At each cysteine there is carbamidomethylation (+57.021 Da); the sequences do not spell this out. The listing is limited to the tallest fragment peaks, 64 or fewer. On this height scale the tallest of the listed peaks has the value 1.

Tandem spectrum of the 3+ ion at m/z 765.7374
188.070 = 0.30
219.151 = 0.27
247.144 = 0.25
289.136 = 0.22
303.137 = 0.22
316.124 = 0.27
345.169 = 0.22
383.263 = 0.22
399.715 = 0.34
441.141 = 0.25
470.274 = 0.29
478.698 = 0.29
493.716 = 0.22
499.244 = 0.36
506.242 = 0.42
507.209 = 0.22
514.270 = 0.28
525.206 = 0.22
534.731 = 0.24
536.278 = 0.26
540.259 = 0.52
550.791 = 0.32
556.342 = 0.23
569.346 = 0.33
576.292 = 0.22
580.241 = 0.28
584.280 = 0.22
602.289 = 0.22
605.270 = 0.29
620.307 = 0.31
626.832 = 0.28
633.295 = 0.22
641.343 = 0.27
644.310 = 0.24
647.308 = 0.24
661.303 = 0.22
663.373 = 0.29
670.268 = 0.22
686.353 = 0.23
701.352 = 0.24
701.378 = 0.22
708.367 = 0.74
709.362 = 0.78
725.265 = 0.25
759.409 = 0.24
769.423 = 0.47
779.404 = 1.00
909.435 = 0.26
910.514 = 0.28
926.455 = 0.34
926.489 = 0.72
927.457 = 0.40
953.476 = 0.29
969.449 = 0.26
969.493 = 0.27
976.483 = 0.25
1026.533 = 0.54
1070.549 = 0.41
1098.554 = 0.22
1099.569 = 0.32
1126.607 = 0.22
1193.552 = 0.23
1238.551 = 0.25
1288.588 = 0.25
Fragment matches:
b4	383.263
b5	569.346
y7	708.367
b7	769.423
y8	779.404
y9-NH3	909.435
b9-H2O	953.476
b10	1070.549
Plausible peptides:
1. LGLVWEASDVVTVFANAATGFK (highly likely, 90%)
Modifications: none; Theoretical neutral mass: 2294.1947 Da; Intensity explained: 19%; Backbone bonds with an ion: 6 of 21; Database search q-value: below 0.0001; Neutral mass: 2294.190 Da; Order taken from the database: L1-V4, E6-A7, S8-V10, V11-F14, N16-K22

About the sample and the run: The analysed material came from Caulobacter vibrioides NA1000. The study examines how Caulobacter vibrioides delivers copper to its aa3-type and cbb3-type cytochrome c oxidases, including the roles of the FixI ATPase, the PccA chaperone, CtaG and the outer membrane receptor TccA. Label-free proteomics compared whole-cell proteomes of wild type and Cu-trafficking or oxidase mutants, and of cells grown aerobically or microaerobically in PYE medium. Recorded for this sample: strain: NA1000; material: whole cells. Peptides were generated by digestion with trypsin. Acquisition instrument: timsTOF Pro.